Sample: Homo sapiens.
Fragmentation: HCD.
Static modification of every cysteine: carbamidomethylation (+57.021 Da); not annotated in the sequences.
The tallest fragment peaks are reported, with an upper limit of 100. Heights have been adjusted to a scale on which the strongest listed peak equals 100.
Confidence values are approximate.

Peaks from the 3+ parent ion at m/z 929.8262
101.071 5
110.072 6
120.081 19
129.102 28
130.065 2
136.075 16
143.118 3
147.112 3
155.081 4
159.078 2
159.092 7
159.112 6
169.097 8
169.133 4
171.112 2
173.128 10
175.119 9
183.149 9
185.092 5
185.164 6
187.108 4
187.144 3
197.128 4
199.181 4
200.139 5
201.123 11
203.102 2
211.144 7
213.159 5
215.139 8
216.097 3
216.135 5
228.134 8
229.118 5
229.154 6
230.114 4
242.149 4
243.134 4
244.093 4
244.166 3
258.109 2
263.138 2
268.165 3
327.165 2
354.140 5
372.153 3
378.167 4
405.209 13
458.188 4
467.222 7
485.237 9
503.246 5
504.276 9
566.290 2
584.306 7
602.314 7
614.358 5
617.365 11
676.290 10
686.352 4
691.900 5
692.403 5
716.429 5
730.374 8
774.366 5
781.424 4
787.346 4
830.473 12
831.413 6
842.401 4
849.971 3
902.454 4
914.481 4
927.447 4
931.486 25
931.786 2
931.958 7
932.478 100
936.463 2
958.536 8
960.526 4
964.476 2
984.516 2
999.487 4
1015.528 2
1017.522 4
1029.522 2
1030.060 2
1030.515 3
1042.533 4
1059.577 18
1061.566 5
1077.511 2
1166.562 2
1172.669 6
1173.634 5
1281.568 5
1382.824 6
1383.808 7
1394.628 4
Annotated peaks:
175.119	y1 +R
405.209	y3 +TE
504.276	y4 +V
617.365	y5 +I
716.429	y6 +V
830.473	y7 +N
958.536	y8 +Q
1059.577	y9 +T
1172.669	y10 +L
1382.824	y12 +PL
691.900	y12++
159.078	b2 +SA
503.246	b6
602.314	b7 +V
730.374	b8 +Q
372.153	b5-H2O
485.237	b6-H2O
584.306	b7-H2O
216.097	internal ASG
230.114	internal TAG
101.071	imm. Q
120.081	imm. F
692.403	y12++ isotope
Best hit: SASGSLVQPSTAGFDPLLTQNVIVTER, confident
Calculated monoisotopic mass: 2786.4450 Da | Precursor mass error: +4.2 ppm | Matched intensity: 27% | Backbone bonds with an ion: 14 of 26 | Protein's organism: Homo sapiens | Observed mass: 2786.457 Da | Order not shown by the fragments: S1-A2, S3-L6, P9-D15, P16-L17, T25-E26